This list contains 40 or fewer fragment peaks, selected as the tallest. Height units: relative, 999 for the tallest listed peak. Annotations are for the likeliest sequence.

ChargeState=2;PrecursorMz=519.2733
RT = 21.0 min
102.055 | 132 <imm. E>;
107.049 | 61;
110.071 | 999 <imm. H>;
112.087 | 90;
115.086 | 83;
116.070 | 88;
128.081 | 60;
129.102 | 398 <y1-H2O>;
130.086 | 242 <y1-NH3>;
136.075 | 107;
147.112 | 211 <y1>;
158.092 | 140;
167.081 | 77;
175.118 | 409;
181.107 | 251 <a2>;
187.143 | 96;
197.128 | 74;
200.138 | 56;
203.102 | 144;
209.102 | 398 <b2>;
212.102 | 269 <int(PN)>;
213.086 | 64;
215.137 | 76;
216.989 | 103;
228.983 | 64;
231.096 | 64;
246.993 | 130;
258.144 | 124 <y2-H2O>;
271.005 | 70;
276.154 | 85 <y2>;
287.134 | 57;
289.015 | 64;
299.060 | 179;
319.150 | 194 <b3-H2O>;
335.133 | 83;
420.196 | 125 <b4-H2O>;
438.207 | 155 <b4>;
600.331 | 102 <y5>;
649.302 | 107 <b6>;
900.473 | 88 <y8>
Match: HAQTPNIEK - 99%
Mods: none | Molecular formula: C44H72N14O15 | Error: +1.8 ppm | Intensity explained: 61% | Cleavages seen: 6 of 8 | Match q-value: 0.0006 | From protein: BMA-SPC-1 (Bma-spc-1, A0A0H5S2L4) | Measured neutral mass: 1036.532 Da | Cleavage: one end was not made by the enzyme

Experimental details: Organism(s): Brugia malayi. Recorded for this sample: material: microfilariae; time: microfilariae; treatment: PNGase F deglycosylation in 18O water; extract: total tryptic peptides (no enrichment). Protein cleavage by trypsin. Data were collected with HCD fragmentation on Q Exactive.